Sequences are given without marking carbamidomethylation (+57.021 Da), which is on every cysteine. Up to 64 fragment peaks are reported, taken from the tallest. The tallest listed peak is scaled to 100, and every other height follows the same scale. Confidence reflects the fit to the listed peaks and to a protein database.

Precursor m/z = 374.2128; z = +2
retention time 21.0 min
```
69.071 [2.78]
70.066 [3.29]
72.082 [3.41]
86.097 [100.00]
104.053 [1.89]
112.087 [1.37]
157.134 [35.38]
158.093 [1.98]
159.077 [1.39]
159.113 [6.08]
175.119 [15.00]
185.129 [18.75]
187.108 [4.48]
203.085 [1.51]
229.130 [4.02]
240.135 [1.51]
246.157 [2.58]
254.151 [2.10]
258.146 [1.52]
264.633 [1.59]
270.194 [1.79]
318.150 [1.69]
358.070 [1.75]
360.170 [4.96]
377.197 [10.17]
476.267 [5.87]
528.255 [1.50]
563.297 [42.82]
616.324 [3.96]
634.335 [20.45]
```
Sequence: IASVMAR (almost certain, 99%)
Modifications: none
Calculated mass: 746.4109 Da
Precursor mass error: +0.2 ppm
Matched intensity: 96%
Bonds covered: 6 of 6
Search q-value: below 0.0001
Source protein: Phosphoenolpyruvate carboxykinase [GTP] (pckG, Q0RCJ7)
Protein positions: 236-242
Organism: Frankia alni
Measured neutral mass: 746.411 Da
Order taken from the database: none
Assigned peaks: {"72.082": "imm. V", "86.097": "imm. L/I", "104.053": "imm. M", "112.087": "imm. R-NH3", "157.134": "a2", "158.093": "y1-NH3", "159.077": "int AS", "159.113": "int SV-CO", "175.119": "y1", "185.129": "b2", "187.108": "int SV", "203.085": "int MA", "229.130": "y2-NH3", "240.135": "int ASV-H2O", "246.157": "y2", "254.151": "b3-H2O", "258.146": "int ASV", "318.150": "int SVM", "360.170": "y3-NH3", "377.197": "y3", "476.267": "y4", "563.297": "y5", "616.324": "y6-H2O", "634.335": "y6"}

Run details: Species of origin: Frankia alni ACN14a. Proteins were proteolysed with trypsin. These spectra were measured on Q Exactive.